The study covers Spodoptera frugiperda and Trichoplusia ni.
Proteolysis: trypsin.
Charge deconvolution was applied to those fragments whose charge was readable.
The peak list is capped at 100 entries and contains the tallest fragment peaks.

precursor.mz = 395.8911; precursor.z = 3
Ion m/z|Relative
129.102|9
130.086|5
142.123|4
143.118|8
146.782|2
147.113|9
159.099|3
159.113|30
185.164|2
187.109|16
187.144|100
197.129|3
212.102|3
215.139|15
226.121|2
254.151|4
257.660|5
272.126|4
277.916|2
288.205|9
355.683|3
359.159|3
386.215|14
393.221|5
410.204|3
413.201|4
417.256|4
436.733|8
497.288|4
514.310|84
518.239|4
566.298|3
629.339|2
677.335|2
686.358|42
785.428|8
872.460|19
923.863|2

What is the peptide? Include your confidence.
TIVSVGDPNRK
Probability: 99%

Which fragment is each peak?
129.102 y1-H2O | 130.086 y1-NH3 | 147.113 y1 | 159.113 int(VS-CO) | 187.109 int(VS) | 187.144 a2 | 197.129 b2-H2O | 212.102 int(PN) | 215.139 b2 | 257.660 y4 2+ | 272.126 int(VGD) | 359.159 int(SVGD) | 393.221 y7 2+ | 417.256 y3 | 436.733 y8 2+ | 497.288 y4-NH3 | 514.310 y4 | 629.339 y5 | 686.358 y6 | 785.428 y7 | 872.460 y8

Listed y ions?
y1, y3, y4, y5, y6, y7 and y8.